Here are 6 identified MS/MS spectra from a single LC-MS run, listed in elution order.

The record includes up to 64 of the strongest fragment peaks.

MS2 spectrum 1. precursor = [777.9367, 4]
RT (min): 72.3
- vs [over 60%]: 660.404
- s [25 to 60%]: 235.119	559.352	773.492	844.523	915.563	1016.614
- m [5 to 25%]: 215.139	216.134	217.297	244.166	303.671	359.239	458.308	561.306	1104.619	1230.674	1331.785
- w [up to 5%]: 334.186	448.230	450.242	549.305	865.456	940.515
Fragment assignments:
y3 359.239
y4 458.308
y5 559.352
y6 660.404
y7 773.492
y8 844.523
y9 915.563
y10 1016.614
y13 1331.785
b2 216.134
b4 450.242
b5 549.305
b11 1104.619
TI internal 215.139
PH internal 235.119
PHV internal 334.186
PHVN internal 448.230
Best candidate: SKPHVNIGTIGHVDHGKTTLTAAITTVLAR
Confidence: strong, 90%
Other contenders: none found
Molecular formula: C136H230N42O41
Error: -0.9 ppm
Share of listed intensity explained: 85%
Cleavages seen: 13 of 29

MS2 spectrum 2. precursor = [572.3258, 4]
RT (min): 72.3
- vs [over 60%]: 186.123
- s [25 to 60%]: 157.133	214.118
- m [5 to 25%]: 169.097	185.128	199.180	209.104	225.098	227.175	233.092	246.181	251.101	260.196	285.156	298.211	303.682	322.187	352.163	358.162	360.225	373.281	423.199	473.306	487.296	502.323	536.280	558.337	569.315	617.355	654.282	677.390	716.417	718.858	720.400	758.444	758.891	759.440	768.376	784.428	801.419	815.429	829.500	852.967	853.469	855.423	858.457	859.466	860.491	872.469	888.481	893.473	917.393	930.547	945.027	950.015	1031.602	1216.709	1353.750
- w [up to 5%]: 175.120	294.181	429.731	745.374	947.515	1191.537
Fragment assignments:
y2 260.196
y3 373.281
y4 502.323
y5 617.355
y6 716.417
y7 829.500
y8 930.547
y9 1031.602
y11 1216.709
y12^2 677.390
y14^2 784.428
y15^2 852.967
y16^2 888.481
y17^2 945.027
b2 214.118
b3 285.156
a2 186.123
AI-28 internal 157.133
AI internal 185.128
II-28 internal 199.180
AH internal 209.104
II internal 227.175
AII internal 298.211
IAH internal 322.187
HVD internal 352.163
DEL internal 358.162
AHVD internal 423.199
y15^2 M+1 853.469
Best candidate: NVAIIAHVDHGKTTLVDELLK
Confidence: very strong, 99%
Other contenders: none found
Molecular formula: C102H172N28O31
Error: -0.1 ppm
Share of listed intensity explained: 63%
Cleavages seen: 16 of 20

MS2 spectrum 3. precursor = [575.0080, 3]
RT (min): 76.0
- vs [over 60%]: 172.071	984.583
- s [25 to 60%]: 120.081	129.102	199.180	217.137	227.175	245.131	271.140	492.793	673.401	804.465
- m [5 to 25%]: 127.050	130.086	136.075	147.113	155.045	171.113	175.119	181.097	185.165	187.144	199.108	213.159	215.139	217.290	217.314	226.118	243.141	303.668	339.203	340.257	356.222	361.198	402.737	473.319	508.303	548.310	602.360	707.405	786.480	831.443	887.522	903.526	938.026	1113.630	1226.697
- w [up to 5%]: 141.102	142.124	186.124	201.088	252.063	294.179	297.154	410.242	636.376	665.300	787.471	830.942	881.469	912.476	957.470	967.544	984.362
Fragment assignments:
y1 175.119
y4 473.319
y5 602.360
y6 673.401
y7 786.480
y8 887.522
y9 984.583
y9^2 492.793
y10 1113.630
y11 1226.697
b2 172.071
b3 271.140
y9-17 967.544
y10-18^2 548.310
b2-17 155.045
a3 243.141
AV internal 171.113
PT-18 internal 181.097
VI-28 internal 185.165
TI-28 internal 187.144
PT internal 199.108
IL-28 internal 199.180
AE internal 201.088
VI internal 213.159
TI internal 215.139
IL internal 227.175
ILL internal 340.257
Best candidate: GNVILLEPTIAEAVKR
Confidence: very strong, 99%
Other contenders: none found
Molecular formula: C77H135N21O23
Error: -1.0 ppm
Share of listed intensity explained: 56%
Cleavages seen: 11 of 15

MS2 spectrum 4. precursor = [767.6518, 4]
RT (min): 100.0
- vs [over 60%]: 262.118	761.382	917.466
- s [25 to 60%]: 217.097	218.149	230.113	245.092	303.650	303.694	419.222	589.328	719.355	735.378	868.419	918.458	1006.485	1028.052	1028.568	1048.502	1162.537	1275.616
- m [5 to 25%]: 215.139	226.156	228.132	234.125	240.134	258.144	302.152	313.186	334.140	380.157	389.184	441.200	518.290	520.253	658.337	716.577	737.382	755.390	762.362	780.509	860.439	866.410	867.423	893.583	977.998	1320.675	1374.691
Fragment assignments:
y2 218.149
y4 419.222
y5 518.290
y6 589.328
y8 761.382
y9 860.439
y10 917.466
y11 1048.502
y12 1162.537
y13 1275.616
y14 1374.691
y20^2 1028.052
b2 262.118
y15-18^2 735.378
b2-17 245.092
b12-17 1320.675
a2 234.125
PK internal 226.156
LN internal 228.132
AVS-18 internal 240.134
AVS internal 258.144
VMA internal 302.152
SVMA internal 389.184
Best candidate: FNYTSVMAVPKVDKIVLNMGVGDAVSNAK
Confidence: strong, 90%
Other contenders: none found
Molecular formula: C136H223N35O41S2
Error: -3.3 ppm
Share of listed intensity explained: 56%
Cleavages seen: 13 of 28

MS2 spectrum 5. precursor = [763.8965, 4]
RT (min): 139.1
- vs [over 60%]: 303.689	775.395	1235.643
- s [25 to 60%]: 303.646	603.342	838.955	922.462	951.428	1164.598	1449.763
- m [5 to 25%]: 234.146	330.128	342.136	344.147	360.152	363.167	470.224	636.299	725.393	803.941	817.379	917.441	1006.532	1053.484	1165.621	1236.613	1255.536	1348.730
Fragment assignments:
y2 234.146
y9 1006.532
y11 1164.598
y12 1235.643
y13 1348.730
y14 1449.763
y14^2 725.393
y17^2 838.955
b4 360.152
b6 636.299
b4-18 342.136
b8-18 817.379
b9-17 917.441
DDV internal 330.128
IDD internal 344.147
YAQ internal 363.167
Best candidate: SNTGIYAQVIDDVAGVTLASASTLDKEVSK
Confidence: strong, 90%
Other contenders: none found
Molecular formula: C131H218N34O49
Error: -1.4 ppm
Share of listed intensity explained: 49%
Cleavages seen: 9 of 29

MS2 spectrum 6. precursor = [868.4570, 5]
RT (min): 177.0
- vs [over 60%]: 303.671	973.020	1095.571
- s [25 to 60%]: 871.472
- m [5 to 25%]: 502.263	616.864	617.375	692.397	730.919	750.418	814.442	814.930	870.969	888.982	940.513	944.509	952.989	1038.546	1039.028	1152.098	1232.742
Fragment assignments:
y4 502.263
y12^2 692.397
y14^2 814.442
y15^2 870.969
y16^2 944.509
y17^2 973.020
y18^2 1038.546
y19^2 1095.571
y20^2 1152.098
b11 1232.742
b11^2 616.864
b13^2 730.919
b17^2 952.989
y8-17 940.513
Best candidate: ALKLNHVETLILDEADEMLNMGFLEDIEAIISRVPETR
Confidence: strong, 90%
Other contenders: none found
Molecular formula: C190H313N49O62S2
Error: +4.6 ppm
Share of listed intensity explained: 60%
Cleavages seen: 12 of 37

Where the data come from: The specimen is from Streptococcus mutans serotype C. Bligh and Dyer protein extraction, trypsin/Lys-C digestion, nanoLC on C18 with a 260 min gradient, Q Exactive HF Orbitrap, label-free, data-dependent acquisition. Sample details: material: cytoplasmic membrane; medium: Terleckyj defined medium; genotype: wild type. Digested with trypsin. The mass spectrometer used for acquisition was Q Exactive HF.